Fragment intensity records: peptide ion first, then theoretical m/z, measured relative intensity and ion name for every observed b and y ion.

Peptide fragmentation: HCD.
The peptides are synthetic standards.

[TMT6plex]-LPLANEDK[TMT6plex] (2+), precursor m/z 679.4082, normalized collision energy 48
343.254 999 b1
376.276 999 y1
440.307 160 b2
491.303 230 y2
553.391 120 b3
620.345 100 y3
624.428 30 b4
734.388 110 y4
738.471 30 b5
805.425 120 y5
918.509 40 y6
1015.562 80 y7

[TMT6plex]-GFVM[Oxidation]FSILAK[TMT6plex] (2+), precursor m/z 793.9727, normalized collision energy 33
287.192 390 b1
376.276 999 y1
434.260 869 b2
447.313 889 y2
533.328 859 b3
560.397 679 y3
673.481 270 y4
680.364 190 b4
760.513 460 y5
827.432 90 b5
907.581 280 y6
914.464 110 b6
1027.548 100 b7
1054.617 80 y7
1140.632 110 b8
1153.685 40 y8
1211.670 70 b9

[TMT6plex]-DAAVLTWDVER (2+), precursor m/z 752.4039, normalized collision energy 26
175.119 579 y1
304.162 40 y2
345.197 410 b1
403.230 999 y3
416.234 210 b2
487.271 350 b3
518.257 30 y4
586.340 539 b4
699.424 460 b5
704.336 90 y5
800.472 260 b6
805.384 170 y6
918.468 280 y7
986.551 70 b7
1017.536 180 y8
1088.573 220 y9
1101.578 909 b8
1159.611 400 y10
1200.646 180 b9
1329.689 340 b10

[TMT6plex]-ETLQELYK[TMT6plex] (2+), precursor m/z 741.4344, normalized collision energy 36
359.213 679 b1
376.276 889 y1
460.260 639 b2
539.339 779 y2
573.345 529 b3
652.423 629 y3
701.403 659 b4
781.466 500 y4
830.446 999 b5
909.524 480 y5
943.530 729 b6
1022.608 360 y6
1106.593 390 b7
1123.656 539 y7

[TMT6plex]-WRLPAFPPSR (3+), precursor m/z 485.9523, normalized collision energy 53
175.119 999 y1
228.632 12 y4++
262.151 74 y2
286.679 481 b2++
359.204 358 y3
391.747 136 b4++
416.250 370 b1
427.266 148 b5++
456.257 407 y4
572.351 86 b2
603.325 74 y5
674.362 37 y6
771.415 74 y7
782.487 49 b4
853.525 37 b5

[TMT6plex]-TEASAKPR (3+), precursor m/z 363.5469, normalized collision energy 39
175.119 999 y1
272.172 739 y2
331.218 460 b1
400.267 150 y3
460.260 879 b2
471.304 210 y4
531.298 280 b3
558.336 170 y5
618.330 110 b4